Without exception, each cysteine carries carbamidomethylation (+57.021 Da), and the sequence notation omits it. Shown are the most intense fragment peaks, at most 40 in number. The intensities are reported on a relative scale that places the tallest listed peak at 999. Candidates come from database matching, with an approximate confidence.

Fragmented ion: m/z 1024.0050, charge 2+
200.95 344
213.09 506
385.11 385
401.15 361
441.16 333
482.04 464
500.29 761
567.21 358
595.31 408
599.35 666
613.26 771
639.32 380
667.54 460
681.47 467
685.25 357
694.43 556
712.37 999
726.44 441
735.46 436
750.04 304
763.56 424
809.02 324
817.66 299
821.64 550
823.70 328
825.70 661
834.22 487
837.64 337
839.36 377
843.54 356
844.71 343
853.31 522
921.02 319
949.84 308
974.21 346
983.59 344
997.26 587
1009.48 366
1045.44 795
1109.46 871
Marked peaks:
1109.46  y10
213.09  b2
441.16  b4
613.26  b6
712.37  b7
595.31  b6-H2O
Match: LVLDGDVILPSDGSTM(ox)NER (probable)
PTMs: oxidation on M16
Chemical formula: C85H143N23O33S
Calculated monoisotopic mass: 2045.9939 Da
Error: +0.7 ppm
Bond coverage: 5 of 18
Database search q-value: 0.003
Measured neutral mass: 2045.995 Da
Stretches of unproven order: L1-V2, L3-D4, G5-D6, P10-R19

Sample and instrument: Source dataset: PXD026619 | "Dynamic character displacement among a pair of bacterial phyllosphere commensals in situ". The study covers Rhizobium sp. Leaf68 and Sphingomonas sp. Leaf257. Proteins were cut into peptides with trypsin. Note that the data were acquired on Orbitrap Fusion with HCD fragmentation. Fragment m/z values are accurate only to about 0.5.